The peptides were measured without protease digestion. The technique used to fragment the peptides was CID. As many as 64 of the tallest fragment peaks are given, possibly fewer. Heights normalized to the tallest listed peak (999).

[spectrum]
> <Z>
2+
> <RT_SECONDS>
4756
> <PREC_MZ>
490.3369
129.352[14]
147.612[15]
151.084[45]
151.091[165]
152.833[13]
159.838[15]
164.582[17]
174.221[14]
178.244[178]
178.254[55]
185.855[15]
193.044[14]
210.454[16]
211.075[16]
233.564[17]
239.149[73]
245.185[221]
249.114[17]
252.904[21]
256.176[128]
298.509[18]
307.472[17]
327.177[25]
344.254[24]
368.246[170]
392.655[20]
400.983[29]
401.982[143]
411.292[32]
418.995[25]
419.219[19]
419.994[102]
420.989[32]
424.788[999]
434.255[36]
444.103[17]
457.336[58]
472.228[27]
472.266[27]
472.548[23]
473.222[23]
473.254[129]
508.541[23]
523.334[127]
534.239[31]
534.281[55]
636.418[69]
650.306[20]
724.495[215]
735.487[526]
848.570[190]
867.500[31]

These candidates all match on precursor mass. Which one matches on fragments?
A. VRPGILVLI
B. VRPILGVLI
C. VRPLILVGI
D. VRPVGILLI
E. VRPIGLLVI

Best fit: A
Totals of matched b and y ions: 11 for A, 9 for B, 4 for C, 7 for D and 8 for E.

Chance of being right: 99%
Matched peaks:
| m/z | ion |
|---|---|
| 239.149 | b2-NH3 |
| 245.185 | y2 |
| 256.176 | b2 |
| 344.254 | y3 |
| 368.246 | b7 2+ |
| 424.788 | b8 2+ |
| 457.336 | y4 |
| 523.334 | b5 |
| 636.418 | b6 |
| 724.495 | y7 |
| 735.487 | b7 |
| 848.570 | b8 |